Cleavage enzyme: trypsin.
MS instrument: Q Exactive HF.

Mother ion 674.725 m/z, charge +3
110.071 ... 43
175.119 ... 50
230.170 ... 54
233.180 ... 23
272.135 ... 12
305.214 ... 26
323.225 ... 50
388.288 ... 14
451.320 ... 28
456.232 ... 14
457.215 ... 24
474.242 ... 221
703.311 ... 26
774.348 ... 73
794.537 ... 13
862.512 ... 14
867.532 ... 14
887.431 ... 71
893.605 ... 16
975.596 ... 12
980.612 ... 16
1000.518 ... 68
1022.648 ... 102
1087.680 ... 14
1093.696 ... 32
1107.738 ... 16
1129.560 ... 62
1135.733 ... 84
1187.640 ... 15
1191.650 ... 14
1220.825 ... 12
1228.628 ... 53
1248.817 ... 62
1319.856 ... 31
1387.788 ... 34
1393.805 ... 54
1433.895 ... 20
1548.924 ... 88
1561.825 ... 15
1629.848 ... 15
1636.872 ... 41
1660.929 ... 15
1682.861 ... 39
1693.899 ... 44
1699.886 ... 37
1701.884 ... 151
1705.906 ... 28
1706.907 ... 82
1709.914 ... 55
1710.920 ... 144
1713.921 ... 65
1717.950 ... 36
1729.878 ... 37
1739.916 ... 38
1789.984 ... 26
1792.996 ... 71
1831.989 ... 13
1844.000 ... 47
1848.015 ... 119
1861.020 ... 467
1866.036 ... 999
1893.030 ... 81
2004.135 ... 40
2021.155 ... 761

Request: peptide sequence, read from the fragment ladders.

Precursor m/z 674.725 at 3+ works out to 2021.153 Da neutral mass.

Here is the y series, read from the C-terminus and starting from water plus a proton (19.018):
y1 175.119: +156.101 = R
y 474.242: +299.123 = a gap of unknown composition
y 703.311: +229.069 = perhaps D + N (order unknown)
y 774.348: +71.037 = A
y 887.431: +113.083 = L/I
y 1000.518: +113.087 = L/I
y 1129.560: +129.042 = E
y 1228.628: +99.068 = V
y 1660.929: +432.301 = K(+304.21)
Remaining mass between the last y ion and MH+: 361.23 = G with the terminal +304.21

The b-ion series, read from the N-terminus, with a start of 1.007 (one proton):
b2 794.537: +793.530 = perhaps G + K(+304.21), after taking off the terminal +304.21 (order unknown)
b3 893.605: +99.068 = V
b4 1022.648: +129.043 = E
b5 1135.733: +113.085 = L/I
b6 1248.817: +113.084 = L/I
b7 1319.856: +71.039 = A
b8 1433.895: +114.039 = N
b9 1548.924: +115.029 = D

These steps get as far as (tmtpro)-GK(tmtpro)VELLAND<gap 299.123>R, leaving the gaps open. Each L may be isoleucine.

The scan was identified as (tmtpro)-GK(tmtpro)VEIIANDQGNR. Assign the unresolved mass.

The gap of 299.123 is QGN, calculated 299.123.
Peptide mass: 2021.151 Da (calculated).

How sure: near certain
Identified fragments: y1 (175.119), y4 (474.242), y6 (703.311), y7 (774.348), y8 (887.431), y9 (1000.518), y10 (1129.560), y11 (1228.628), y12 (1660.929), b2 (794.537), b3 (893.605), b4 (1022.648), b5 (1135.733), b6 (1248.817), b7 (1319.856), b8 (1433.895), b9 (1548.924), y2-NH3 (272.135), y4-H2O (456.232), y4-NH3 (457.215), a5 (1107.738), a6 (1220.825), whole tag (305.214)